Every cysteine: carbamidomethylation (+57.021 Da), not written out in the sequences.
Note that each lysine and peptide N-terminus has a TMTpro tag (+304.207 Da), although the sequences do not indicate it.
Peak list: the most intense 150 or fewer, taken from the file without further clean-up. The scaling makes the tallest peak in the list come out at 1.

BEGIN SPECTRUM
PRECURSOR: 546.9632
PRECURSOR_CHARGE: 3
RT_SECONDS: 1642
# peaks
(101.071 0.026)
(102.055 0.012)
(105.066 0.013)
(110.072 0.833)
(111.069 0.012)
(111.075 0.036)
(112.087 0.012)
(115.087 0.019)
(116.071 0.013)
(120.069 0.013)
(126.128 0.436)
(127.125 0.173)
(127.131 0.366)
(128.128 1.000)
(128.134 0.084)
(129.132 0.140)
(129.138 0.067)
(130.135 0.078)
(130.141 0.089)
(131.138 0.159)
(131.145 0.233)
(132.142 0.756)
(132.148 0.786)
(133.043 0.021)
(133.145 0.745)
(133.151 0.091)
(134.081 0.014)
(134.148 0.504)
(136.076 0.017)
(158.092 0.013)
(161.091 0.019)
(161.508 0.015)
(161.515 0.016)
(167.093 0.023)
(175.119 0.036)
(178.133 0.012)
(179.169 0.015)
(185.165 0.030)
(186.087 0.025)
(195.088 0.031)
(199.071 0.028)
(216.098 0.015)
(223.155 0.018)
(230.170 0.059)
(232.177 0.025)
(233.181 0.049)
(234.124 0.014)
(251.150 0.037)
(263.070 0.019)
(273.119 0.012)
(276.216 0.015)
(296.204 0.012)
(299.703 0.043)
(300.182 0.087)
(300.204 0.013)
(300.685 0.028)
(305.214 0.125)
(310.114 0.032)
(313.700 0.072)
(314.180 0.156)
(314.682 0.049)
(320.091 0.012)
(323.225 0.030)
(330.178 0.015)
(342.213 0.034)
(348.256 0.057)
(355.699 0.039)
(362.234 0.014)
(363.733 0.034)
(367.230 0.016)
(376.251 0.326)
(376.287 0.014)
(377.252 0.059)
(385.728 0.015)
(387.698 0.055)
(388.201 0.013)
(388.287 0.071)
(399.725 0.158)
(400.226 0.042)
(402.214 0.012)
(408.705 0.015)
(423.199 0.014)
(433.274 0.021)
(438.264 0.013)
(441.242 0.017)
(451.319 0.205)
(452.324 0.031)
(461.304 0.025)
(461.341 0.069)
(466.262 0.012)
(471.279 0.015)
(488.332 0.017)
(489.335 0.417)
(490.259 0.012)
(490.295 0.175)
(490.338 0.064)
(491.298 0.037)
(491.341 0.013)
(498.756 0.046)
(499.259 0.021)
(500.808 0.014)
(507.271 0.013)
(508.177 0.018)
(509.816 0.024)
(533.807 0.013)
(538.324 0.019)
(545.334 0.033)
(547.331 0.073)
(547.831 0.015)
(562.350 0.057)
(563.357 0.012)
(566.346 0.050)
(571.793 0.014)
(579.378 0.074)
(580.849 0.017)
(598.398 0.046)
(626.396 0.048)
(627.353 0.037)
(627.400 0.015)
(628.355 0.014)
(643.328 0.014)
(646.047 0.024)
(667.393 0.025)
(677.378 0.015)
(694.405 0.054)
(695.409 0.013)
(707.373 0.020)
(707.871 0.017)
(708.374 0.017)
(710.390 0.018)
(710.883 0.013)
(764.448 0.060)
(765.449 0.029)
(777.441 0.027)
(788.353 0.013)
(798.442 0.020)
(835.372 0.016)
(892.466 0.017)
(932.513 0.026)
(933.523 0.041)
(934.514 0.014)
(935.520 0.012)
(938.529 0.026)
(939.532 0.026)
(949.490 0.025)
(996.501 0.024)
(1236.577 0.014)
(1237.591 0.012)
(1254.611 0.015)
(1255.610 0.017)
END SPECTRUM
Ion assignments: tag reporter 128.13 | imm(H) 110.07 | tag reporter 132.15 | tag reporter 132.14 | tag reporter 133.15 | tag reporter 134.15 | tag reporter 126.13 | b(2) 489.34 | tag reporter 127.13 | b(1) 376.25 | tag reporter 131.15 | y(1) 451.32 | tag reporter 127.13 | tag reporter 131.14 | b(5)²⁺ 399.73 | tag reporter 129.13 | cleaved tag 305.21 | tag reporter 133.15 | tag reporter 130.14 | tag reporter 128.13 | tag reporter 130.14 | y(2) 579.38 | b(3)²⁺ 313.70 | a(2) 461.34 | tag reporter 129.14 | b(2)+i 490.34 | b(1)+i 377.25 | y(2)-NH3 562.35 | a(1) 348.26 | y(3) 694.41 | b(3) 626.40 | a(3) 598.40 | b(5)²⁺+i 400.23 | internal-LH 251.15 | imm(H)+i 111.08 | b(4)²⁺ 342.21 | internal-HGD 310.11 | internal-HG 195.09 | y(1)+i 452.32 | y(4)-CH4SO 777.44 | imm(Q) 101.07 | y(6)-CH4SO 949.49 | b(7)-CH4SO 996.50 | internal-HG-CO 167.09 | b(5) 798.44 | internal-DM[Oxidation] 263.07 | internal-LH-CO 223.16 | y(5)-CH4SO 892.47 | b(3)+i 627.40 | y(3)-NH3 677.38 | internal-LHGD 423.20 | b(2)+2i 491.34 | y(3)+i 695.41 | internal-GDM[Oxidation] 320.09 | y(2)-NH3+i 563.36
Interpretation: ALHGDM[Oxidation]DQK, probability 99%
PTMs: oxidation on M6
Molecular formula: C57[13C]14H117N15[15N]4O22S
Calculated monoisotopic mass: 1637.8692 Da
Cleavages seen: 8 of 8
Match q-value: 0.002
Protein: Eukaryotic initiation factor 4A-II (EIF4A2, Q14240)
Protein positions: 302-310
Taxon: Homo sapiens
Cleavage: one end was not made by the enzyme
Order taken from the database: none

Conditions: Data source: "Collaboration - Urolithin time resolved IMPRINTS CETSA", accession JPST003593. The origin of the sample is Homo sapiens. Experimental condition: strain: HEK293; material: cells; fraction: 8. Enzymatic digestion was performed using trypsin. Instrument = Q Exactive; fragmentation = HCD.